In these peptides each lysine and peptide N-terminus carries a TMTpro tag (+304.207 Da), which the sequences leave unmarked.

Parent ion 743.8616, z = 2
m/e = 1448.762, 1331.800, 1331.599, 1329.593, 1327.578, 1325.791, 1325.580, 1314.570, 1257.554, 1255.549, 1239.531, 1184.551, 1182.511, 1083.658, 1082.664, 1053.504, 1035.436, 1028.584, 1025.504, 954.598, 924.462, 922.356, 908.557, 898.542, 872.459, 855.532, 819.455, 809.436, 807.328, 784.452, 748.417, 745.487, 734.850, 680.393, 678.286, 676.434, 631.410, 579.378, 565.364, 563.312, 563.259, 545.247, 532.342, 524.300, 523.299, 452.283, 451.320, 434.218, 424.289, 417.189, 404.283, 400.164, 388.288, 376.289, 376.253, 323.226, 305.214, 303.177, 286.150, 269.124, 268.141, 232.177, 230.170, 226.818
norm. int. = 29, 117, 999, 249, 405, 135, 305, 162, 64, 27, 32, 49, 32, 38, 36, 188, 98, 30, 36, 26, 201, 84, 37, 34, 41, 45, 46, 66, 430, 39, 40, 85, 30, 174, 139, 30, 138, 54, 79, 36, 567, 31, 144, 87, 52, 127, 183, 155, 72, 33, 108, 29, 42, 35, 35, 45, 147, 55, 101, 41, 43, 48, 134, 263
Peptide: FLDEDEMQR (99%)
Elemental formula: C57[13C]7H100N14[15N]2O22S
Error: -0.5 ppm
Intensity explained: 38%
Backbone bonds with an ion: 7 of 8
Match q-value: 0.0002
Observed mass: 1485.709 Da
Order not shown by the fragments: Q8-R9
Annotation: 286.150 y2-NH3, 303.177 y2, 305.214 tag ion, 417.189 y3-NH3, 424.289 a1, 434.218 y3, 452.283 b1, 545.247 y4-H2O, 563.259 y4, 565.364 b2, 678.286 y5, 680.393 b3, 734.850 precursor-H2O^2, 807.328 y6, 809.436 b4, 922.356 y7, 924.462 b5, 1025.504 a6, 1035.436 y8, 1053.504 b6, 1184.551 b7

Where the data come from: Protein cleavage by trypsin. Instrument of acquisition: Orbitrap Fusion Lumos.